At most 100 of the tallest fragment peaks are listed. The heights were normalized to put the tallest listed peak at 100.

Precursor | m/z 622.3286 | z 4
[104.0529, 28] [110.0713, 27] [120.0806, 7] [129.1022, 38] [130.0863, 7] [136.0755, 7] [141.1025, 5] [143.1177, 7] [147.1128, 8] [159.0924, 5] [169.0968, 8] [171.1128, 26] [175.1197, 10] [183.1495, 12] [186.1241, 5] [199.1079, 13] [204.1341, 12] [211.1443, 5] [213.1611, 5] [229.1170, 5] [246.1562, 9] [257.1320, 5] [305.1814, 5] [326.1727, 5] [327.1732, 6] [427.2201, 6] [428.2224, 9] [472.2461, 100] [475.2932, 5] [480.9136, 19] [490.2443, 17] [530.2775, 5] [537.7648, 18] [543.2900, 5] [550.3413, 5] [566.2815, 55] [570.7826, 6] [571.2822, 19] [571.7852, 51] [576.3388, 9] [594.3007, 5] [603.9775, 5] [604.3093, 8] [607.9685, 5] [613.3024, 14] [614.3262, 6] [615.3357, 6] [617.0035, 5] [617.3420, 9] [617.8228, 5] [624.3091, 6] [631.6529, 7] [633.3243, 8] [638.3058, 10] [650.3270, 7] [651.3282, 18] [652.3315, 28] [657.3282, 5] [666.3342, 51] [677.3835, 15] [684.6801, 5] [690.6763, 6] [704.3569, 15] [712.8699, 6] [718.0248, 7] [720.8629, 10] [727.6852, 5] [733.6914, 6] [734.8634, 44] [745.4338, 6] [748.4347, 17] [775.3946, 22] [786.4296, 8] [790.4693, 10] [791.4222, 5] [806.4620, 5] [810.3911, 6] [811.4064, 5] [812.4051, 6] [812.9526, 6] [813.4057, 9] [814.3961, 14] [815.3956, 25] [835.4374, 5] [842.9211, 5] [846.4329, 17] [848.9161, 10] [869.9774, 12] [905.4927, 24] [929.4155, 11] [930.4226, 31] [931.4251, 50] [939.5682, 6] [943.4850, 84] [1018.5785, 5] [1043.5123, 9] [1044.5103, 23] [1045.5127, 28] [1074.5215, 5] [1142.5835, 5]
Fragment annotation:
| m/z | ion |
|---|---|
| 147.1128 | y1 +K |
| 204.1341 | y2 +G |
| 576.3388 | y6 |
| 677.3835 | y7 +T |
| 790.4693 | y8 +I |
| 905.4927 | y9 +D |
| 1018.5785 | y10 +I |
| 617.0035 | y17^3 |
| 638.3058 | b6 |
| 666.3342 | b12^2 |
| 734.8634 | b13^2 +H |
| 490.2443 | b13^3 |
| 848.9161 | b15^2 +ID |
| 566.2815 | b15^3 |
| 603.9775 | b16^3 +I |
| 129.1022 | y1-H2O |
| 130.0863 | y1-NH3 |
| 186.1241 | y2-H2O |
| 657.3282 | b12-H2O^2 |
| 617.8228 | prec-H2O^4 |
| 110.0713 | imm. H |
| 120.0806 | imm. F |
| 136.0755 | imm. Y |
| 604.3093 | b16^3 M+1 |
| 617.3420 | y17^3 M+1 |
Match: GRGTHEYRGLFGHIDITTGTLGK (prob. 90%)
Elemental formula: C109H172N34O33 | Precursor error: +1.1 ppm | Share of listed intensity explained: 28% | Protein's organism: Akkermansia muciniphila

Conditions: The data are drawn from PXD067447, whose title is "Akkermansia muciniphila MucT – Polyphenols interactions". The sample comes from Akkermansia muciniphila ATCC BAA-835. Digestion was done with trypsin. The measurements used Orbitrap Exploris 480 as the mass spectrometer and HCD for fragmentation.